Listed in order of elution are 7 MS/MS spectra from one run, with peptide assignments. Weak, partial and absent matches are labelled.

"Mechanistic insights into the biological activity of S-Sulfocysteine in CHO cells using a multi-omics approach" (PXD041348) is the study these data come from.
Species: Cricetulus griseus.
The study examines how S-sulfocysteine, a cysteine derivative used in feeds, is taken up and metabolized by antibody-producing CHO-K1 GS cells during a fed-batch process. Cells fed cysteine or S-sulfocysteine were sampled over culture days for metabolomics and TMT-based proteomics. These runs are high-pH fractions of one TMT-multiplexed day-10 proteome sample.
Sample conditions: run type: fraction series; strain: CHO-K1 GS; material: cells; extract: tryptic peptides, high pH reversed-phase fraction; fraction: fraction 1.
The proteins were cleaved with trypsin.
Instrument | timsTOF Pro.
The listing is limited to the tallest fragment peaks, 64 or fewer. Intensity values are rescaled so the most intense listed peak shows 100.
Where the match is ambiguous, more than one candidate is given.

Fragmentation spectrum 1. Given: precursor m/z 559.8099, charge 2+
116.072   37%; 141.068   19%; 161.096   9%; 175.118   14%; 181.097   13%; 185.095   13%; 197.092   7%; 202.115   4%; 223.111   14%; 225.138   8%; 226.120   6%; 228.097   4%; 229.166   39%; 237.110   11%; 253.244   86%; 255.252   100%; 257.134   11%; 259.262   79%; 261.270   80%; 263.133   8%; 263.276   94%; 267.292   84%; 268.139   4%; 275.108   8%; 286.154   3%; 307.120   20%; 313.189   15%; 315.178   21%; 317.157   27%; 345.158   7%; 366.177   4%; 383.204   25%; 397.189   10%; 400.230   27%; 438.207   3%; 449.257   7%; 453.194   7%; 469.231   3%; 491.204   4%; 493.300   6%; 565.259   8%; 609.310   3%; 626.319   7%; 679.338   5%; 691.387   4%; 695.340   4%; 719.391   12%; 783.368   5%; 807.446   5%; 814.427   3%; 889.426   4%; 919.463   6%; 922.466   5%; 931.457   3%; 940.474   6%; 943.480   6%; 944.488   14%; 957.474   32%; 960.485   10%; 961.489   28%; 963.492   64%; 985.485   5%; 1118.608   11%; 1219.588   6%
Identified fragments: 175.118 y1 +R, 400.230 y3 +PQ, 626.319 y5 +PE, 493.300 b2 +(tmtpro)-TS, 719.391 b4 +PE, 944.488 b6 +PQ, 286.154 y2-17, 383.204 y3-17, 609.310 y5-17, 695.340 y6-18, 1118.608 prec
Call: (tmtpro)-TSPEPQR [75%]

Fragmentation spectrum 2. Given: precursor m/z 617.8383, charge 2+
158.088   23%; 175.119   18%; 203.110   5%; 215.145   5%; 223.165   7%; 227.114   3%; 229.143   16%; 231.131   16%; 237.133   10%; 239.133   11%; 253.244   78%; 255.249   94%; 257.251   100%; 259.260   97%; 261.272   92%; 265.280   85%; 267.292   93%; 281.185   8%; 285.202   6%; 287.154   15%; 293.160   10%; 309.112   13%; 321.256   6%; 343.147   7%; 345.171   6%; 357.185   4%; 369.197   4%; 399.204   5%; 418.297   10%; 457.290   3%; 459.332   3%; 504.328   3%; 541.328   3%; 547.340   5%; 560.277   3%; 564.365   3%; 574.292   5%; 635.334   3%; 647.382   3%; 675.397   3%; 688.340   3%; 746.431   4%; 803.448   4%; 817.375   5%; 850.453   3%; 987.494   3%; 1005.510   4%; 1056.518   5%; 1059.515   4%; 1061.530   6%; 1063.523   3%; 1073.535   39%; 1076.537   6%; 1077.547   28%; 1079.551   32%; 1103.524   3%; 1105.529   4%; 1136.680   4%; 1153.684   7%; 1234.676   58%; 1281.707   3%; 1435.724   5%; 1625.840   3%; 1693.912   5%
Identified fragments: 175.119 y1 +R, 560.277 y6, 688.340 y7 +Q, 817.375 y8 +E, 418.297 b1 +(tmtpro)-L, 547.340 b2 +E, 675.397 b3 +Q, 746.431 b4 +A, 803.448 b5 +G
Call: (tmtpro)-LEQAGAADR [90%]
Stretches of unproven order: A6-D8

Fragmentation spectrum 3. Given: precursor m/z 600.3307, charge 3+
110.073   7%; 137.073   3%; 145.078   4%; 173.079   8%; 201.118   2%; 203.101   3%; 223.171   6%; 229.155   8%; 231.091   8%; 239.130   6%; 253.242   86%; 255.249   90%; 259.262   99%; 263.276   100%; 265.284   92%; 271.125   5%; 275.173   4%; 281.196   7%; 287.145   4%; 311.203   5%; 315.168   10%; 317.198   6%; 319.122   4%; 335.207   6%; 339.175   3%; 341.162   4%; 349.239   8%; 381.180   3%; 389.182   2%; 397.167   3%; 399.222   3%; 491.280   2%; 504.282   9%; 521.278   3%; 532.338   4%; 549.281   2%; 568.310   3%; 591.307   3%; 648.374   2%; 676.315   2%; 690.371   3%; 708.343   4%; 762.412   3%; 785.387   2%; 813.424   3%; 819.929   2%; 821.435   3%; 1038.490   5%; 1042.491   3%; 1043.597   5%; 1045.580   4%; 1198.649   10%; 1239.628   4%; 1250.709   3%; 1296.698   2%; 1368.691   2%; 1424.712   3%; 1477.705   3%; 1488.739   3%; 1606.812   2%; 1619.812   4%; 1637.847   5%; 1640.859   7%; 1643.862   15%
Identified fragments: 504.282 y4, 676.315 y6 +GD, 1250.709 y9 +AAK(tmtpro), 690.371 y10^2+ +E, 549.281 b2 +(tmtpro)-DE, 762.412 b9^2+
Call: (tmtpro)-DEAAK(tmtpro)GDEVTR [90%]
From protein: Polyadenylate-binding protein-interacting protein 1 (Paip1, A0A8C2LQS9) | Position in protein: 254-264 | Protein's organism: Cricetulus griseus | Stretches of unproven order: A3-K5, G6-D7, E8-V9, T10-R11

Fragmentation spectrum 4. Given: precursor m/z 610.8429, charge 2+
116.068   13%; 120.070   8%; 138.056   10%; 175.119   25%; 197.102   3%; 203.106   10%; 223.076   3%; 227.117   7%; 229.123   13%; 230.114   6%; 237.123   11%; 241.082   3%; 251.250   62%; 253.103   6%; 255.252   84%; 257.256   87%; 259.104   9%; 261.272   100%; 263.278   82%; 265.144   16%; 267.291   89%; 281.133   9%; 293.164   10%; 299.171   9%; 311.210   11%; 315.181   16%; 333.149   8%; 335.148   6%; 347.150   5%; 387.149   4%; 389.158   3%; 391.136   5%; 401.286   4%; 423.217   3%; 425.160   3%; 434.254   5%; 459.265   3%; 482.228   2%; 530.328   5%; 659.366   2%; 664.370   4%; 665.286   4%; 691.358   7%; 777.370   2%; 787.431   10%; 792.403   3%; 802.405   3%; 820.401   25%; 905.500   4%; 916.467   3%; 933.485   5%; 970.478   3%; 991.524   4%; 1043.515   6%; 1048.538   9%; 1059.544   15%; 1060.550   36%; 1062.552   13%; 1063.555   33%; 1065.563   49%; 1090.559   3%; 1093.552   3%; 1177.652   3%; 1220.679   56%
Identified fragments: 175.119 y1 +R, 401.286 y3 +II, 530.328 y4 +E, 659.366 y5 +E, 787.431 y6 +Q, 434.254 b1 +(tmtpro)-E, 691.358 b3 +QE, 820.401 b4 +E, 933.485 b5 +I, 792.403 a4, 1220.679 prec
Call: (tmtpro)-EQEEIIR [90%]
Stretches of unproven order: none

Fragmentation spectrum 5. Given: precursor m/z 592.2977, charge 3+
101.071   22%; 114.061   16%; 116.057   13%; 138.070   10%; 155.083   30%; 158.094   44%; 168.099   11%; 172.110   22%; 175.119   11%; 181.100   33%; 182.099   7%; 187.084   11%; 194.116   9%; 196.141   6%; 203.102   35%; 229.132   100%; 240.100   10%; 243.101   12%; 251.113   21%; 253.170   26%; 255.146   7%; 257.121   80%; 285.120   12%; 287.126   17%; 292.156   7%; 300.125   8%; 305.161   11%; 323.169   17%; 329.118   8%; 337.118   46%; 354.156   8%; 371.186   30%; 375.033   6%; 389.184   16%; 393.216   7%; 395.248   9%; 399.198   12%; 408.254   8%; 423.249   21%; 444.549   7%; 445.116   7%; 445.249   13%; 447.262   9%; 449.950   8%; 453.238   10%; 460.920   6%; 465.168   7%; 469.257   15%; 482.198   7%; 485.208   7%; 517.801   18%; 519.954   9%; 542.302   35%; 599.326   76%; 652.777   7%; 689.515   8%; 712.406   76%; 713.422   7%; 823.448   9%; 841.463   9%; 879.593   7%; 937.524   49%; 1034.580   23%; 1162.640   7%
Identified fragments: 175.119 y1 +R, 445.249 y5, 542.302 y6 +P, 599.326 y7 +G, 712.406 y8 +L, 937.524 y10 +PQ, 469.257 y10^2+, 1034.580 y11 +P, 517.801 y11^2+, 1162.640 y12 +Q, 243.101 b2 +(ac)-AE, 300.125 b3 +G, 485.208 b5 +GQ, 158.094 y1-17, 229.132 y2-17, 823.448 y9-17, 155.083 internal-GP, 101.071 Imm-Q
Call: (ac)-AEGGQQQPPQLGPGAAAR [99%]
From protein: RNA binding protein fox-1 homolog 2 (Rbfox2, A0A9J7K3Z0) | Position in protein: 2-19 | Protein's organism: Cricetulus griseus | Stretches of unproven order: A1-E2, G4-Q5, P9-Q10, G14-A17

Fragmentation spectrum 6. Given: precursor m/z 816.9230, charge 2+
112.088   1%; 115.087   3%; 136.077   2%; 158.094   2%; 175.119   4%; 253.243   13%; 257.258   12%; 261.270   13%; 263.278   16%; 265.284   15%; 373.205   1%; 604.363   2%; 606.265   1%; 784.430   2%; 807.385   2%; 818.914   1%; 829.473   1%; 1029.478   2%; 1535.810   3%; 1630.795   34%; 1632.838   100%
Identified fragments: 175.119 y1 +R, 1029.478 y8, 604.363 b3 +(tmtpro)-AVE, 829.473 b5 +PQ, 158.094 y1-17, 1632.838 prec, 112.088 Imm-R-17
Call: (tmtpro)-AVEPQLEEEER [90%]
From protein: Phospholipid transfer protein (Pltp, G3H8V4) | Position in protein: 252-262 | Protein's organism: Cricetulus griseus | Stretches of unproven order: A1-E3, P4-Q5, L6-E10

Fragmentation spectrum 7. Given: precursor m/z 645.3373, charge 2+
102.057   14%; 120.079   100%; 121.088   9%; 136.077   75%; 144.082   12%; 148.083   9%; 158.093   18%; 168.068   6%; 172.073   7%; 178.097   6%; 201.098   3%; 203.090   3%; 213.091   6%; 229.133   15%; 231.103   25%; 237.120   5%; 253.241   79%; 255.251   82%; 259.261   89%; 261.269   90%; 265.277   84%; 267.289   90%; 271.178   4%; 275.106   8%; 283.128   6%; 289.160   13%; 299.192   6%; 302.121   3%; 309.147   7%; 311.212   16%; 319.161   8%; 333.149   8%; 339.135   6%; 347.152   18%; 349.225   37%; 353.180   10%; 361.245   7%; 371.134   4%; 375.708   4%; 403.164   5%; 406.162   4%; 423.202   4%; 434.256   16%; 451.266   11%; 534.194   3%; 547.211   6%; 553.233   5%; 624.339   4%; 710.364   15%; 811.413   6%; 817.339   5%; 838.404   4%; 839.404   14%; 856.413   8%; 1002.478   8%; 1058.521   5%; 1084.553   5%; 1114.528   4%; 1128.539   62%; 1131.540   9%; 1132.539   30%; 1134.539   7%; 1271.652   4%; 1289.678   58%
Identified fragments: 451.266 y3 +YIR, 856.413 y6 +FEE, 434.256 b1 +(tmtpro)-E, 710.364 b3 +FE, 839.404 b4 +E, 1002.478 b5 +Y, 158.093 y1-17, 271.178 y2-17, 838.404 y6-18, 811.413 a4, 406.162 internal-FEE, 120.079 Imm-F, 136.077 Imm-Y
Call: (tmtpro)-EFEEYIR [90%]
Stretches of unproven order: F2-E3, I6-R7